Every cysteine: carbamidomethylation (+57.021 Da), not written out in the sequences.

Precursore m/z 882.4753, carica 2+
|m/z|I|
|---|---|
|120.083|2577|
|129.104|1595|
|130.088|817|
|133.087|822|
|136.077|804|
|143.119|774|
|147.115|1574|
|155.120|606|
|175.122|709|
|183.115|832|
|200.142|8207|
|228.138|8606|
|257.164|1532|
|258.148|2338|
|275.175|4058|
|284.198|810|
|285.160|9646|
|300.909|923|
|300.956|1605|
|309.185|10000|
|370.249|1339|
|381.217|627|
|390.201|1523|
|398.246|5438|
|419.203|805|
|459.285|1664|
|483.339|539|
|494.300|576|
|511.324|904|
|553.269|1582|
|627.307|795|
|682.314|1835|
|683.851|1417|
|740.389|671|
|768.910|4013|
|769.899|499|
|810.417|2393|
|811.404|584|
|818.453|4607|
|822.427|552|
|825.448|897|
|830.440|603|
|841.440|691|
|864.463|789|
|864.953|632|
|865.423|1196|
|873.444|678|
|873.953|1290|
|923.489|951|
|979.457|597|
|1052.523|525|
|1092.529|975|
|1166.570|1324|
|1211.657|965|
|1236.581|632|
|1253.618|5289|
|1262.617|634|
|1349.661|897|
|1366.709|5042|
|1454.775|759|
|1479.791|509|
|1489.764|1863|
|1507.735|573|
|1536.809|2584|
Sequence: NIGIISNEIKEYDQK (confidence 99%)
Mods: none | Chemical formula: C77H126N20O27 | Calculated monoisotopic mass: 1762.9101 Da | Explained intensity: 71%
Ions assigned:
y1-H2O 129.104
y1-NH3 130.088
imm. Y 136.077
y1 147.115
a2 200.142
b2 228.138
a3 257.164
y2-NH3 258.148
y2 275.175
internal-IGI 284.198
b3 285.160
a4 370.249
b4-NH3 381.217
y3 390.201
b4 398.246
b5-NH3 494.300
b5 511.324
y4 553.269
y10^2 627.307
y5 682.314
y11^2 683.851
y12^2 740.389
y13^2 768.910
y6 810.417
y14^2 825.448
b8 841.440
precursor-NH3^2 873.953
y7 923.489
y8 1052.523
y9 1166.570
b11 1211.657
y10-NH3 1236.581
y10 1253.618
y11-NH3 1349.661
y11 1366.709
y12 1479.791
b13 1489.764
y13 1536.809

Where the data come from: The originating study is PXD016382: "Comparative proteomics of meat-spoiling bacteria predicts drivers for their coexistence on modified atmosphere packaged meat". Sample conditions: material: bacterial cells; medium: meat simulation medium; time: exponential growth phase. Protein digestion was performed with trypsin. For these measurements the instrument was Q Exactive HF-X and fragmentation was done by HCD.